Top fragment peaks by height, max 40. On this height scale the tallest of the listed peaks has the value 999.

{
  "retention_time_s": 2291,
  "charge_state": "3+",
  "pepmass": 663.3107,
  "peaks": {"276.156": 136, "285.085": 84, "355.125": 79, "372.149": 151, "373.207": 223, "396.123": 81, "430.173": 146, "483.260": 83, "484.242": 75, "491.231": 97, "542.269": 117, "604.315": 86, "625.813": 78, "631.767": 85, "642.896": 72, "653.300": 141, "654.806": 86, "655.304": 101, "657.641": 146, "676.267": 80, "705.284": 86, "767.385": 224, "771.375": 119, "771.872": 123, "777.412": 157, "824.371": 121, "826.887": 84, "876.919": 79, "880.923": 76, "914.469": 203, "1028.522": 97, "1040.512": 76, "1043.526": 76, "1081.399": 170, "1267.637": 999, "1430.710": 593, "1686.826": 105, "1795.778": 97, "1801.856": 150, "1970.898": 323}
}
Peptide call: WDQQYPQQHIYQPEK - very strong
Formula: C91H126N24O27
Monoisotopic mass: 1986.9224 Da
Error: -6.1 ppm
Explained intensity: 63%
Cleavages seen: 9 of 14
Measured neutral mass: 1986.910 Da
Order not fixed by the main ion series: P6-Q8, I10-Q12, E14-K15
Fragment assignments: 276.156: y2; 372.149: int DQQ; 373.207: y3; 430.173: b3; 483.260: y4-H2O; 484.242: y4-NH3; 542.269: int QHIY; 625.813: y10-NH3²⁺; 657.641: precursor-NH3³⁺; 767.385: int PQQHIY; 771.375: y12-NH3²⁺; 771.872: y12-NH3²⁺ isotope; 777.412: y6; 914.469: y7; 1267.637: y10; 1430.710: y11; 1686.826: y13; 1801.856: y14

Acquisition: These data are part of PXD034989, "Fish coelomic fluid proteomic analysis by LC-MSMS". Proteolytic enzyme: trypsin. The spectra were recorded on timsTOF Pro.